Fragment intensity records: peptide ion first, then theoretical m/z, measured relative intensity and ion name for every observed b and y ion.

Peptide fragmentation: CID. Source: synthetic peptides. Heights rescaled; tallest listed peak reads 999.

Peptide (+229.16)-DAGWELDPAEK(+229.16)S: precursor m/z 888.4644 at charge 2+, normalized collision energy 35
1431.732 [69] (y11+);
1360.695 [52] (y10+);
1313.621 [52] (b10+);
1303.673 [34] (y9+);
1184.578 [34] (b9+);
1117.594 [52] (y8+);
1016.489 [947] (b7+);
988.551 [69] (y7+);
901.462 [69] (b6+);
875.467 [52] (y6+);
835.943 [810] (b11++);
788.378 [207] (b5+);
760.440 [999] (y5+);
716.370 [121] (y11++);
680.851 [34] (y10++);
663.387 [34] (y4+);
659.335 [86] (b4+);
652.340 [34] (y9++);
592.350 [69] (y3+);
559.301 [52] (y8++);
473.256 [34] (b3+);
463.308 [69] (y2+);
416.234 [34] (b2+);
345.197 [52] (b1+)

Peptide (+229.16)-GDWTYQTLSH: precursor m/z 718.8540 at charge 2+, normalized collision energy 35
1281.631 [999] (b9+);
1194.599 [640] (b8+);
1150.516 [54] (y9+);
1081.515 [358] (b7+);
1035.489 [130] (y8+);
980.468 [391] (b6+);
852.409 [358] (b5+);
849.410 [65] (y7+);
748.362 [109] (y6+);
689.346 [413] (b4+);
588.298 [282] (b3+);
585.299 [11] (y5+);
575.762 [76] (y9++);
518.248 [33] (y8++);
457.241 [163] (y4+);
425.209 [22] (y7++);
402.219 [250] (b2+);
356.193 [65] (y3+);
287.192 [22] (b1+);
243.109 [239] (y2+)

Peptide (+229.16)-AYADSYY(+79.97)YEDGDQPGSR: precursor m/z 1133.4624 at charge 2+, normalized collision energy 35
1965.717 [60] (y16+);
1947.752 [20] (b14+);
1850.700 [160] (b13+);
1802.654 [70] (y15+);
1731.617 [80] (y14+);
1722.641 [749] (b12+);
1616.590 [559] (y13+);
1607.614 [30] (b11+);
1550.593 [819] (b10+);
1529.558 [40] (y12+);
1435.566 [130] (b9+);
1366.495 [70] (y11+);
1306.523 [90] (b8+);
1143.460 [70] (b7+);
1123.465 [40] (y10+);
960.402 [60] (y9+);
901.831 [40] (y15++);
900.430 [130] (b6+);
831.359 [130] (y8+);
737.367 [80] (b5+);
716.332 [939] (y7+);
659.311 [20] (y6+);
650.335 [999] (b4+);
544.284 [799] (y5+);
535.308 [110] (b3+);
464.271 [140] (b2+);
416.225 [170] (y4+)

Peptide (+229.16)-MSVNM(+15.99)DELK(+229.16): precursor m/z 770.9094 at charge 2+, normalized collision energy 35
1180.608 [320] (y8+);
1165.543 [160] (b8+);
1093.576 [70] (y7+);
1052.459 [210] (b7+);
994.508 [260] (y6+);
923.416 [659] (b6+);
880.465 [70] (y5+);
808.389 [60] (b5+);
733.429 [150] (y4+);
661.354 [220] (b4+);
618.402 [999] (y3+);
547.311 [190] (b3+);
489.360 [320] (y2+);
448.243 [220] (b2+);
376.276 [340] (y1+);
361.211 [250] (b1+)

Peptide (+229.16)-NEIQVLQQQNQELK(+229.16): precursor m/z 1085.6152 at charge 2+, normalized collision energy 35
1827.017 [50] (y13+);
1794.955 [170] (b13+);
1697.975 [150] (y12+);
1681.871 [170] (b12+);
1584.891 [290] (y11+);
1552.828 [100] (b11+);
1456.832 [340] (y10+);
1424.770 [120] (b10+);
1357.764 [859] (y9+);
1310.727 [190] (b9+);
1244.680 [559] (y8+);
1182.668 [270] (b8+);
1116.621 [380] (y7+);
1054.609 [589] (b7+);
988.562 [330] (y6+);
926.551 [769] (b6+);
860.504 [340] (y5+);
813.467 [979] (b5+);
746.461 [150] (y4+);
728.920 [50] (y10++);
714.398 [999] (b4+);
618.402 [160] (y3+);
586.340 [440] (b3+);
558.814 [70] (y7++);
489.360 [260] (y2+);
473.256 [529] (b2+);
376.276 [260] (y1+);
344.213 [100] (b1+)

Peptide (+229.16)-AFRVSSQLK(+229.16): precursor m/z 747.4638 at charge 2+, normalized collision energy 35
1193.720 [100] (y8+);
1118.652 [679] (b8+);
1046.652 [80] (y7+);
1005.568 [320] (b7+);
890.551 [569] (y6+);
877.509 [120] (b6+);
791.482 [609] (y5+);
790.477 [180] (b5+);
704.450 [539] (y4+);
703.445 [360] (b4+);
617.418 [220] (y3+);
604.377 [470] (b3+);
597.364 [210] (y8++);
559.830 [170] (b8++);
523.830 [100] (y7++);
503.288 [140] (b7++);
489.360 [340] (y2+);
448.276 [150] (b2+);
376.276 [999] (y1+);
301.207 [130] (b1+)

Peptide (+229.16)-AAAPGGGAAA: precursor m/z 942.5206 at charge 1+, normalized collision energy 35
853.473 [999] (b9+);
782.436 [859] (b8+);
711.399 [330] (b7+);
654.377 [120] (b6+);
642.321 [100] (y9+);
597.356 [100] (b5+);
571.283 [250] (y8+);
540.334 [40] (b4+);
500.246 [629] (y7+);
443.282 [919] (b3+);
372.244 [420] (b2+);
301.207 [140] (b1+)

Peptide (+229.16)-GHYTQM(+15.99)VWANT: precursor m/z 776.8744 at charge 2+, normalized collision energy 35
1319.640 [30] (b9+);
1248.603 [50] (b8+);
1062.524 [280] (b7+);
963.456 [60] (b6+);
865.387 [20] (y7+);
816.420 [60] (b5+);
737.329 [120] (y6+);
717.345 [999] (b10++);
688.362 [60] (b4+);
660.324 [879] (b9++);
624.805 [220] (b8++);
590.293 [20] (y5+);
531.766 [260] (b7++);
491.225 [70] (y4+);
482.231 [60] (b6++);
408.714 [20] (b5++);
287.192 [20] (b1+);
234.108 [10] (y2+)

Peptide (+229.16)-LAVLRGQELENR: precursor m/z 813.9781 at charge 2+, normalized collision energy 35
1452.837 [415] (b11+);
1338.794 [999] (b10+);
1284.702 [13] (y11+);
1213.665 [26] (y10+);
1209.752 [65] (b9+);
1114.596 [26] (y9+);
1096.668 [714] (b8+);
1001.512 [26] (y8+);
967.625 [117] (b7+);
845.411 [376] (y7+);
839.566 [39] (b6+);
788.390 [65] (y6+);
782.545 [714] (b5+);
726.922 [298] (b11++);
669.901 [208] (b10++);
660.331 [78] (y5+);
642.855 [104] (y11++);
626.444 [130] (b4+);
607.336 [39] (y10++);
605.379 [26] (b9++);
548.837 [78] (b8++);
531.289 [661] (y4+);
513.360 [221] (b3+);
501.260 [26] (y8++);
484.316 [39] (b7++);
418.204 [26] (y3+);
414.291 [156] (b2+);
343.254 [130] (b1+);
289.162 [454] (y2+)

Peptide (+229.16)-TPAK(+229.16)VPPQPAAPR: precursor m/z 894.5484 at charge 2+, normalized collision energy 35
1613.978 [20] (b12+);
1516.925 [30] (b11+);
1457.879 [310] (y12+);
1445.888 [20] (b10+);
1360.826 [20] (y11+);
1289.789 [30] (y10+);
1277.798 [70] (b8+);
1052.687 [10] (b6+);
955.634 [480] (b5+);
932.531 [170] (y9+);
856.566 [370] (b4+);
833.463 [939] (y8+);
807.493 [40] (b12++);
758.966 [40] (b11++);
736.410 [50] (y7+);
729.443 [999] (y12++);
723.448 [80] (b10++);
687.929 [10] (b9++);
680.917 [10] (y11++);
645.398 [50] (y10++);
639.357 [80] (y6+);
526.847 [70] (b6++);
511.299 [90] (y5+);
499.308 [20] (b3+);
331.218 [90] (b1+);
272.172 [10] (y2+)